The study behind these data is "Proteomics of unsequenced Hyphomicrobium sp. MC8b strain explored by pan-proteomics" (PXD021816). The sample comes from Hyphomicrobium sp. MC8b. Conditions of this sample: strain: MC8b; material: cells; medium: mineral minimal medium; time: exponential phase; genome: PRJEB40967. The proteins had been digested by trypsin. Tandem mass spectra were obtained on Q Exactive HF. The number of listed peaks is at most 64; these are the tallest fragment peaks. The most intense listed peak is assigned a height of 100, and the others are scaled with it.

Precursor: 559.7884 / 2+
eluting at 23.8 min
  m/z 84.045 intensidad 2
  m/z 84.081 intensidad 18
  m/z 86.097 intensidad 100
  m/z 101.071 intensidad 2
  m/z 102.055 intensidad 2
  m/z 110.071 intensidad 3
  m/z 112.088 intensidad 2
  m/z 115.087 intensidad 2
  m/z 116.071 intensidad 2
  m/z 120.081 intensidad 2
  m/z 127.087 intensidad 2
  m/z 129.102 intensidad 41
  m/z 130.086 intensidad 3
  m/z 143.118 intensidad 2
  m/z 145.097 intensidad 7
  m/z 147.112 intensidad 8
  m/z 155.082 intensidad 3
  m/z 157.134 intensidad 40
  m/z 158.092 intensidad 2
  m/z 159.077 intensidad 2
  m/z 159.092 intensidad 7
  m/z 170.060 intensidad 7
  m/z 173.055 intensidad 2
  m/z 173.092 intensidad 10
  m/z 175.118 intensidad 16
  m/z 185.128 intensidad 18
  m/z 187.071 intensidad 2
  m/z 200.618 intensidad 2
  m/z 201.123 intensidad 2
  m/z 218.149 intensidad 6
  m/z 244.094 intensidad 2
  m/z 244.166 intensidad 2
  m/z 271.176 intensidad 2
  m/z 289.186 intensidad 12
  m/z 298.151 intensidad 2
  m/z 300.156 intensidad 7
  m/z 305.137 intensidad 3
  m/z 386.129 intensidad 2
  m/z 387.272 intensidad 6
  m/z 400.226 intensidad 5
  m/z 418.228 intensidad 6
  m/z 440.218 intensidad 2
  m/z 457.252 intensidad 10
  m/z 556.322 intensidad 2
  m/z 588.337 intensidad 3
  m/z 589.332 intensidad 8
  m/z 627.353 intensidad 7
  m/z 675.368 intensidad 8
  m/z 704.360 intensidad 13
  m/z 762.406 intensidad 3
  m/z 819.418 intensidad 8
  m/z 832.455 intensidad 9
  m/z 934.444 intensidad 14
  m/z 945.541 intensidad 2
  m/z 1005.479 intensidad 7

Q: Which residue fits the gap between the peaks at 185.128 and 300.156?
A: The residue mass of aspartate (D) is 115.027, which matches the gap of 115.028.

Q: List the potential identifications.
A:
1) LADGSSGLEAAK, probability 99%

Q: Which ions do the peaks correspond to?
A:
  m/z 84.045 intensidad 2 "imm(E-H2O)"
  m/z 84.081 intensidad 18 "imm(K-NH3)"
  m/z 86.097 intensidad 100 "imm(L/I)"
  m/z 101.071 intensidad 2 "none"
  m/z 102.055 intensidad 2 "imm(E)"
  m/z 110.071 intensidad 3 "none"
  m/z 112.088 intensidad 2 "none"
  m/z 115.087 intensidad 2 "none"
  m/z 116.071 intensidad 2 "none"
  m/z 120.081 intensidad 2 "none"
  m/z 127.087 intensidad 2 "none"
  m/z 129.102 intensidad 41 "y1-H2O+"
  m/z 130.086 intensidad 3 "y1-NH3+"
  m/z 143.118 intensidad 2 "none"
  m/z 145.097 intensidad 7 "none"
  m/z 147.112 intensidad 8 "y1+"
  m/z 155.082 intensidad 3 "none"
  m/z 157.134 intensidad 40 "a2+"
  m/z 158.092 intensidad 2 "none"
  m/z 159.077 intensidad 2 "AD-CO internal"
  m/z 159.092 intensidad 7 "none"
  m/z 170.060 intensidad 7 "none"
  m/z 173.055 intensidad 2 "DG internal"
  m/z 173.092 intensidad 10 "none"
  m/z 175.118 intensidad 16 "none"
  m/z 185.128 intensidad 18 "b2+"
  m/z 187.071 intensidad 2 "AD internal"
  m/z 200.618 intensidad 2 "none"
  m/z 201.123 intensidad 2 "y2-NH3+"
  m/z 218.149 intensidad 6 "y2+"
  m/z 244.094 intensidad 2 "ADG internal"
  m/z 244.166 intensidad 2 "none"
  m/z 271.176 intensidad 2 "y3-H2O+"
  m/z 289.186 intensidad 12 "y3+"
  m/z 298.151 intensidad 2 "none"
  m/z 300.156 intensidad 7 "b3+"
  m/z 305.137 intensidad 3 "none"
  m/z 386.129 intensidad 2 "none"
  m/z 387.272 intensidad 6 "none"
  m/z 400.226 intensidad 5 "none"
  m/z 418.228 intensidad 6 "y4+"
  m/z 440.218 intensidad 2 "none"
  m/z 457.252 intensidad 10 "none"
  m/z 556.322 intensidad 2 "none"
  m/z 588.337 intensidad 3 "y6+"
  m/z 589.332 intensidad 8 "none"
  m/z 627.353 intensidad 7 "none"
  m/z 675.368 intensidad 8 "y7+"
  m/z 704.360 intensidad 13 "none"
  m/z 762.406 intensidad 3 "y8+"
  m/z 819.418 intensidad 8 "y9+"
  m/z 832.455 intensidad 9 "none"
  m/z 934.444 intensidad 14 "y10+"
  m/z 945.541 intensidad 2 "none"
  m/z 1005.479 intensidad 7 "y11+"

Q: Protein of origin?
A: Response regulator receiver domain-containing protein (SAMN04488557_1672, A0A1I7ND83, Hyphomicrobium facile), residues 194 to 205.

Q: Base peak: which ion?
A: What appears at m/z 86.097 is imm(L/I), namely the immonium ion of leucine or isoleucine.

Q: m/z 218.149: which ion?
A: m/z 218.149 is assigned as y2+, that is, the last 2 residues (AK), charge 1+.

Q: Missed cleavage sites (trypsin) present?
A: It has none.